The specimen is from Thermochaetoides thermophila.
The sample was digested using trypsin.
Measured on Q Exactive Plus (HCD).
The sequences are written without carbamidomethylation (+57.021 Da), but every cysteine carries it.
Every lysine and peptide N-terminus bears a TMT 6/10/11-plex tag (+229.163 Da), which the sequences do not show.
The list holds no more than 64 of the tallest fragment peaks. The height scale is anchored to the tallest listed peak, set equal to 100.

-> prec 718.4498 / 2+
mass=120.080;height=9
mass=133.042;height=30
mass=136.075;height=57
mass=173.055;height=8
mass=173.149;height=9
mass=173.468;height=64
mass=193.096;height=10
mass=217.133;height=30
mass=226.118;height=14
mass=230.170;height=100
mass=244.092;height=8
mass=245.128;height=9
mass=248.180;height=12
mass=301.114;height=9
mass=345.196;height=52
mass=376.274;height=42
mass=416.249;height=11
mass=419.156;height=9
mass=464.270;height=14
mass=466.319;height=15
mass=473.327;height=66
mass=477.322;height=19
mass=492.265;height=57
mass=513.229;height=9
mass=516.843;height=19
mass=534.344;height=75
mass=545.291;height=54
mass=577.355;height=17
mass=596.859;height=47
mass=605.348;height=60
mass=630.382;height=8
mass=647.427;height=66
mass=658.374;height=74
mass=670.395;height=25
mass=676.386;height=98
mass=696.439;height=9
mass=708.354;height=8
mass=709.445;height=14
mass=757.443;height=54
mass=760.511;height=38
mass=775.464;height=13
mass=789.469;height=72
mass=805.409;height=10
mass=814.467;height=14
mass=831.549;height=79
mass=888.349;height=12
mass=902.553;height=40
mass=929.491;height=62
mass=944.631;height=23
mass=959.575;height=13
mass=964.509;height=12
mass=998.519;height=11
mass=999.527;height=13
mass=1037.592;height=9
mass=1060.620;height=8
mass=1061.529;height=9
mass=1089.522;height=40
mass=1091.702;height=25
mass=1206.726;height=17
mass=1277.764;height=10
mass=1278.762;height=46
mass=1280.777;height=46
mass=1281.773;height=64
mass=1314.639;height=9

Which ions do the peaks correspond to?
376.274 y1+ +K
477.322 y2+ +T
534.344 y3+ +G
647.427 y4+ +I
760.511 y5+ +I
831.549 y6+ +A
944.631 y7+ +I
1091.702 y8+ +F
345.196 b1+ +D
492.265 b2+ +F
605.348 b3+ +I
676.386 b4+ +A
789.469 b5+ +I
902.553 b6+ +I
959.575 b7+ +G
1060.620 b8+ +T
658.374 b4-H2O+
464.270 a2+
577.355 a3+
709.445 p-H2O++
120.080 imm. F
230.170 cleaved tag

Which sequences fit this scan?
DFIAIIGTK [0.99]

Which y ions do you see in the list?
y1, y2, y3, y4, y5, y6, y7 and y8.

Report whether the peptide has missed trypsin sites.
No, none.